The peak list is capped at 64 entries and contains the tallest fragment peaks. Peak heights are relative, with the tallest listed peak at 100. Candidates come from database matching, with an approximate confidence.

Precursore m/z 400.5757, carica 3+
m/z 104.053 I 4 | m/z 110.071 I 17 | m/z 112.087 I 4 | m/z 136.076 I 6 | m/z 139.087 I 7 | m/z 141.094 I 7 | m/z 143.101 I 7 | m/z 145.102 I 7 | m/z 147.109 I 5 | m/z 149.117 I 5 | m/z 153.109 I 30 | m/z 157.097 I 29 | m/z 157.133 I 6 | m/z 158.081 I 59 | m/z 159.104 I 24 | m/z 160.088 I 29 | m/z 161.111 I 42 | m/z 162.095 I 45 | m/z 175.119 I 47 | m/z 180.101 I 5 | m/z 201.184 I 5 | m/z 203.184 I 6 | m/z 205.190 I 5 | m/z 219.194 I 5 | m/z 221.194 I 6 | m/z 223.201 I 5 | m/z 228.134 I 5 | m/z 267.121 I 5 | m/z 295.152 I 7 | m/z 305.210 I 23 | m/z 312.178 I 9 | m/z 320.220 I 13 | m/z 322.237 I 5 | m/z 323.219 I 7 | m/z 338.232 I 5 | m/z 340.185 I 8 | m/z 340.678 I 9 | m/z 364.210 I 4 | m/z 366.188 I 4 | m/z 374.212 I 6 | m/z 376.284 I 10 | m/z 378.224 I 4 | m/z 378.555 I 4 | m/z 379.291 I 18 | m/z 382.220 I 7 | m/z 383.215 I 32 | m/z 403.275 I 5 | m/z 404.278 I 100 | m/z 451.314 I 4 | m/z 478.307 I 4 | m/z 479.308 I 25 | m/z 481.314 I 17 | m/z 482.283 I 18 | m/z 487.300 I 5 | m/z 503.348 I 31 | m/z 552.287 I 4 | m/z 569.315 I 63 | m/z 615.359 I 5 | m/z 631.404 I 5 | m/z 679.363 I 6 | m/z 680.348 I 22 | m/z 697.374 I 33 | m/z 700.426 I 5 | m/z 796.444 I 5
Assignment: [+304.2054]-VVQSVAHR
Confidence in the match: 99%
Modified residues: an iTRAQ 8-plex tag on the N-terminus | Theoretical neutral mass: 1198.7089 Da | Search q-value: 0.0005 | From protein: Uncharacterized protein (PHATRDRAFT_49053, B7G9C2) | Protein positions: 48-55 | Species: Phaeodactylum tricornutum | Measured neutral mass: 1198.705 Da
Peak annotations:
mz,ion
110.07,imm(H)
112.09,imm(R-NH3)
175.12,y1
228.13,int. VQ
295.15,y2-NH3
305.21,cleaved tag
312.18,y2
340.19,y6-H2O^2
340.68,y6-NH3^2
366.19,y3-NH3
376.28,a1
383.22,y3
404.28,b1
482.28,y4
503.35,b2
552.29,y5-NH3
569.32,y5
631.40,b3
679.36,y6-H2O
680.35,y6-NH3
697.37,y6
700.43,b4-H2O
796.44,y7

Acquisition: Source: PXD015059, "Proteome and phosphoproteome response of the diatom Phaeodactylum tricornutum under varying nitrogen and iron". The material is from Phaeodactylum tricornutum. Recorded for this sample: material: cells. Cleaved with trypsin. Instrument | LTQ Orbitrap Velos.